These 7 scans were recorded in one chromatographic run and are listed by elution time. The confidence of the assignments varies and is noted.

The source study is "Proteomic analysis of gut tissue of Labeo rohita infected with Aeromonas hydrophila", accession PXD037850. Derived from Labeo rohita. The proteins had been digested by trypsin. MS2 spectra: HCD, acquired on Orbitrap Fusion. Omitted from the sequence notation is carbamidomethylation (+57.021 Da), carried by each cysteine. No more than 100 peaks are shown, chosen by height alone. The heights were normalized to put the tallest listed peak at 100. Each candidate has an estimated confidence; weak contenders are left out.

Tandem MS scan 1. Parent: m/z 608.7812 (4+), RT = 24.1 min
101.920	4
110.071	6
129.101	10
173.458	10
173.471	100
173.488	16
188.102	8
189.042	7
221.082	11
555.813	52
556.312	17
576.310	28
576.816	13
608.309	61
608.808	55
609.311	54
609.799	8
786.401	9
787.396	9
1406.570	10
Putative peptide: unidentified
Precursor neutral mass: 2431.096 Da

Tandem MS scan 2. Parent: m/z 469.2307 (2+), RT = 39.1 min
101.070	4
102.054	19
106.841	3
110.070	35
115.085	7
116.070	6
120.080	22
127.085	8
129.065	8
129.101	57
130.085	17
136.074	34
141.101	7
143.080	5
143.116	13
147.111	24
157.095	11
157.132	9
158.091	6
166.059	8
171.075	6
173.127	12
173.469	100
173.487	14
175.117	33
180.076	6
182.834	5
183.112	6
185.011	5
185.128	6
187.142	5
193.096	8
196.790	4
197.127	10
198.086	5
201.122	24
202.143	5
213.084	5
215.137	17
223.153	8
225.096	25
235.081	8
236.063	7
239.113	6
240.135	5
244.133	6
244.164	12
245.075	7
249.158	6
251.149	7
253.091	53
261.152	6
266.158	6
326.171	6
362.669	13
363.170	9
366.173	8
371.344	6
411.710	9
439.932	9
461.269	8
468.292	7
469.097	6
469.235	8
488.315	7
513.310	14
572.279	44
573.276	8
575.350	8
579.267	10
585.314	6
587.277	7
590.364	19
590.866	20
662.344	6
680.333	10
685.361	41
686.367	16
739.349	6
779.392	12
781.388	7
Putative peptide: DHISFYR
Posterior probability: 0.55
Other possibilities: none found
Precursor neutral mass: 936.447 Da
Peak annotations: y1 = 175.117 | y4 = 572.279 | y5 = 685.361 | y6^2+ = 411.710 | b2 = 253.091 | b3 = 366.173 | y1-NH3 = 158.091 | b2-H2O = 235.081 | a2 = 225.096 | imm(H) = 110.070 | imm(F) = 120.080 | imm(Y) = 136.074 | y5 iso1 = 686.367

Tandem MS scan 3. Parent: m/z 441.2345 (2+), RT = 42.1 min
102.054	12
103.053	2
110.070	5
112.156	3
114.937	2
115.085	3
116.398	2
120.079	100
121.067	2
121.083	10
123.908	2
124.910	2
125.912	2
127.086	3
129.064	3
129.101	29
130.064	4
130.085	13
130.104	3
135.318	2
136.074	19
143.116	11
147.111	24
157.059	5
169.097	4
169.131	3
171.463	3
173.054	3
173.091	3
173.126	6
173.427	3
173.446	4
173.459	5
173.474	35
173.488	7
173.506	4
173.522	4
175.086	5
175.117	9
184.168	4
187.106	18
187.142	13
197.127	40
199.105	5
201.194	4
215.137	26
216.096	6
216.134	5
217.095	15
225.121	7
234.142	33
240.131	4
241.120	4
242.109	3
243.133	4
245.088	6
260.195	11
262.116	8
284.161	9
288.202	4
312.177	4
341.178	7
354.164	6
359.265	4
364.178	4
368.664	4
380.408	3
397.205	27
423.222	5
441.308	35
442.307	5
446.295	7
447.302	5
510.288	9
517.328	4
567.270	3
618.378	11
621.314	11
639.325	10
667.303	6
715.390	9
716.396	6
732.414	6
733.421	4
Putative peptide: ELEIYSK
Posterior probability: 0.85
Other possibilities: none found
Protein's organism: Labeo rohita
Precursor neutral mass: 880.454 Da
Peak annotations: y1 = 147.111 | y2 = 234.142 | y3 = 397.205 | y4 = 510.288 | y5 = 639.325 | b2 = 243.133 | y1-H2O = 129.101 | y1-NH3 = 130.085 | y2-H2O = 216.134 | y5-H2O = 621.314 | b2-H2O = 225.121 | b3-H2O = 354.164 | a1 = 102.054 | a2 = 215.137 | imm(Y) = 136.074 | y1-H2O iso1 = 130.104

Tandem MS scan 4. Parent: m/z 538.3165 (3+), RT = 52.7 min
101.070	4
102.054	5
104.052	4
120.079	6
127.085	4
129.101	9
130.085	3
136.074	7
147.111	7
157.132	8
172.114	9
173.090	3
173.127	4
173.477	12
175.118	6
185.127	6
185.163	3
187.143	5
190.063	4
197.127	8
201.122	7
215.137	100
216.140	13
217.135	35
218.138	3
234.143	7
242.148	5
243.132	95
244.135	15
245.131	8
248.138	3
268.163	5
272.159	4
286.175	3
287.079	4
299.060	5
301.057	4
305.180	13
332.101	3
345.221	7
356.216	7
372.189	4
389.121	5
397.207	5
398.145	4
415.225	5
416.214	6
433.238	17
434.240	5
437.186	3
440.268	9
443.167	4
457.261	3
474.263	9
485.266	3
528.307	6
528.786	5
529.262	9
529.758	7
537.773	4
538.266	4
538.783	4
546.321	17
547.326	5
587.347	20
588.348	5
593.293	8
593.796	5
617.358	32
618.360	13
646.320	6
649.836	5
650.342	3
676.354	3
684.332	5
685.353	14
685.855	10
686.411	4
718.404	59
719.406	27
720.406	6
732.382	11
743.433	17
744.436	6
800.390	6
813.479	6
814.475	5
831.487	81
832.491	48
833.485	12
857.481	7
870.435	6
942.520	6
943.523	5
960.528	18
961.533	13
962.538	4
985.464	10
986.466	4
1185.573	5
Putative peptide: not identified
Precursor neutral mass: 1611.928 Da
Seems to contain ions of: LELTAIQASK (2+, m/z 537.31): y1 = 147.111 | y2 = 234.143 | b2 = 243.132 | y3 = 305.180 | b3 = 356.216 | y4 = 433.238 | b5 = 528.307 | y5 = 546.321 | y6 = 617.358

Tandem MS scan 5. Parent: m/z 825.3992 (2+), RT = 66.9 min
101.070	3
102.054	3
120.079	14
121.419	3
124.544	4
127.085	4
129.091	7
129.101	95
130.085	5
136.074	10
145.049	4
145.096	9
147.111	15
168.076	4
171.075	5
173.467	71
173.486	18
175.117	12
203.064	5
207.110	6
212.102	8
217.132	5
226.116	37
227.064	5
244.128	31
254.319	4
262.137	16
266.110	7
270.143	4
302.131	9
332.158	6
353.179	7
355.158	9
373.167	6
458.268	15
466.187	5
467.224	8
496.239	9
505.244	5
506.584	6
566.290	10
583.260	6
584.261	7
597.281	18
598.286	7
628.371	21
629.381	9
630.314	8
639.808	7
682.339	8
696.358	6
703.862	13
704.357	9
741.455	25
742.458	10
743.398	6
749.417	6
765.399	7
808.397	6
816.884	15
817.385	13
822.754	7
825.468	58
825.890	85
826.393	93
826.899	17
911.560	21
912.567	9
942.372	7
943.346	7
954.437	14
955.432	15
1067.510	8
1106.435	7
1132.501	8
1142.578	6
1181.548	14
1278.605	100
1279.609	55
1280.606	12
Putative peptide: unassigned
Precursor neutral mass: 1648.784 Da

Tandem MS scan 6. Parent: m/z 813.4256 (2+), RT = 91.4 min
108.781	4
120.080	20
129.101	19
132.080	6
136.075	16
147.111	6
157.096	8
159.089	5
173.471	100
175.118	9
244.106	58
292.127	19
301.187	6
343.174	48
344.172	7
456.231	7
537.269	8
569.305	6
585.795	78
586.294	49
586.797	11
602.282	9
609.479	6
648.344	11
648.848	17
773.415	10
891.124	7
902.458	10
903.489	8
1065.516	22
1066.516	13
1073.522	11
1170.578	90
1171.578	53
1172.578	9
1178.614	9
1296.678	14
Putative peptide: GWVIPPFNLPENSR
Posterior probability: 0.90
Other possibilities: none found
Protein's organism: Labeo rohita
Precursor neutral mass: 1624.837 Da
Peak annotations: y1 = 175.118 | y5 = 602.282 | y9 = 1073.522 | y9^2+ = 537.269 | y10 = 1170.578 | y10^2+ = 585.795 | b2 = 244.106 | b3 = 343.174 | internal PPFNL = 569.305 | imm(F) = 120.080 | imm(W) = 159.089 | y10^2+ iso1 = 586.294 | y10^2+ iso2 = 586.797 | y10 iso1 = 1171.578 | y10 iso2 = 1172.578

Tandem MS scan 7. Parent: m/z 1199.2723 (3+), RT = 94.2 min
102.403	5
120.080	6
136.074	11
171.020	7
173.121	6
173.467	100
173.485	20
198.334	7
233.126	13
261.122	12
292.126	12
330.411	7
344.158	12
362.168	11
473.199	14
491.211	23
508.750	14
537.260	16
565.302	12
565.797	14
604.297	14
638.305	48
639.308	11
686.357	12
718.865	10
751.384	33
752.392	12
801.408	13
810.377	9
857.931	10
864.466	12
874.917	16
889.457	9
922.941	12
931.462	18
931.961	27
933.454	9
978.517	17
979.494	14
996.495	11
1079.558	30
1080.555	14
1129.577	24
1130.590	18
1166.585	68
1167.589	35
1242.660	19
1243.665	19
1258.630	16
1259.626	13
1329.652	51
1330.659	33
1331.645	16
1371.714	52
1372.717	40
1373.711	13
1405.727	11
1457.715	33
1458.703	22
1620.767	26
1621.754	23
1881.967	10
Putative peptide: none found
Precursor neutral mass: 3594.795 Da